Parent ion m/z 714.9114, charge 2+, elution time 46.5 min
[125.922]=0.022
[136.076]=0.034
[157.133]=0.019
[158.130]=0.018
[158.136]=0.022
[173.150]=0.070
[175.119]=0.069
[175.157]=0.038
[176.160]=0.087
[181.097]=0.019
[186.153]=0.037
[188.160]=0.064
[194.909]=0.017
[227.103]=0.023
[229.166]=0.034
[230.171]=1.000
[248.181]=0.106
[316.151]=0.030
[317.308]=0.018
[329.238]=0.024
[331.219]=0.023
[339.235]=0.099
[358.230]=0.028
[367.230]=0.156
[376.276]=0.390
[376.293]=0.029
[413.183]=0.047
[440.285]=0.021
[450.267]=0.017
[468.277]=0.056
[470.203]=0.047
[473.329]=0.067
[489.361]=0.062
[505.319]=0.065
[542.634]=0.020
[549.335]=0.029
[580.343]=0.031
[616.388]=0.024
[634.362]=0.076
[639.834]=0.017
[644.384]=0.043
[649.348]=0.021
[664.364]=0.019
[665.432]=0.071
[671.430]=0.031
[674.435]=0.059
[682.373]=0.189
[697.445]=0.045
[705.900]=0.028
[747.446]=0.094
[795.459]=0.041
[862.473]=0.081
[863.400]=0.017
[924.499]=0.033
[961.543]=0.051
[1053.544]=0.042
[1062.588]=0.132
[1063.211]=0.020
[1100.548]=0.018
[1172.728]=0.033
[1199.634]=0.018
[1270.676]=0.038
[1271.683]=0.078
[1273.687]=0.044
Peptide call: (+229.16)-HTVDIEEK(+229.16)
Match probability: 99%
Modified residues: a TMT 6/10/11-plex tag on the N-terminus and a TMT 6/10/11-plex tag on K8 | Explained intensity: 62% | Backbone bonds with an ion: 7 of 7 | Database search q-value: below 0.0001 | Residues the ladder does not order: none
Marked peaks: intact tag (230.171); y1+ (376.276); b4+ (682.373); b1+ (367.230); y7+ (1062.588); a1+ (339.235); y4+ (747.446); y5+ (862.473); y3+ (634.362); y2+ (505.319); b2+ (468.277); y6+ (961.543); b7+ (1053.544); b5+ (795.459); b6+ (924.499); internal-TVD (316.151); b3-H2O+ (549.335); parent-H2O++ (705.900); a2+ (440.285); b4-H2O+ (664.364); b2-H2O+ (450.267)

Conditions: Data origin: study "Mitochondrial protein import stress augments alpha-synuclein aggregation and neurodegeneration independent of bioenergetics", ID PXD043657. This sample is of Mus musculus origin. Conditions of this sample: material: spinal cord, Triton X-100 insoluble fraction; extract: 0.5% Triton X-100 insoluble fraction. The sample was digested using trypsin. Spectra from Orbitrap Fusion Lumos.